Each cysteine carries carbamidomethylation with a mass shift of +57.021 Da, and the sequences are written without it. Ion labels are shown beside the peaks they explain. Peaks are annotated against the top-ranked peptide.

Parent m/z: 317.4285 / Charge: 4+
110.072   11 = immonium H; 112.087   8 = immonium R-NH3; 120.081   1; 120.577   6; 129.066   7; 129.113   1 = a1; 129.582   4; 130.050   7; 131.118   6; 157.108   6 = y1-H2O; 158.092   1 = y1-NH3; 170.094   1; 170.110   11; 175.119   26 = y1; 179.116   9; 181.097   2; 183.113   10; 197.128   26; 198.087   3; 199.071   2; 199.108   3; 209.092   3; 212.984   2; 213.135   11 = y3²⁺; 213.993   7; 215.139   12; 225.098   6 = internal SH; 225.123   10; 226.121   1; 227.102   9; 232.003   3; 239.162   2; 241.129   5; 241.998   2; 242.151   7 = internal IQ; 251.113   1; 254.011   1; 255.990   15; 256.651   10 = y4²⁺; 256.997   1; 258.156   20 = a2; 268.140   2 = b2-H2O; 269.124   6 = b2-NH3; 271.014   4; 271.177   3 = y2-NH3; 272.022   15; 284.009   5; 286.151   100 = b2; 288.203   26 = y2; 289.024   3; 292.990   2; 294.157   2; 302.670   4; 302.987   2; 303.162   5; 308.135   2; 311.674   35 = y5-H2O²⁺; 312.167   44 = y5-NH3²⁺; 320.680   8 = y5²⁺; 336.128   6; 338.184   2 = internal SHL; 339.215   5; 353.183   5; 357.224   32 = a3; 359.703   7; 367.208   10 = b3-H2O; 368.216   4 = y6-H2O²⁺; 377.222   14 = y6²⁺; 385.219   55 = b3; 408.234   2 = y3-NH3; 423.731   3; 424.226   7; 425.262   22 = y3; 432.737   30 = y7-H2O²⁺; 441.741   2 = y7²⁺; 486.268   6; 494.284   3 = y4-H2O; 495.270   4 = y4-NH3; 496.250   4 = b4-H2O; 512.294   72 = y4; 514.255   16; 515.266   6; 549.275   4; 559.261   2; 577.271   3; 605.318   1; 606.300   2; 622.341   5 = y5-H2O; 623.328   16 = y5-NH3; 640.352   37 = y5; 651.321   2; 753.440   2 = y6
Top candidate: REVEIQSHLR (prob. 0.99)
Molecular formula: C53H91N19O17
Calculated mass: 1265.6840 Da
Source protein: Aurora kinase A (AURKA, O14965)

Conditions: The sample derives from Homo sapiens. The proteins were cleaved with trypsin. Note that fragmentation was by HCD.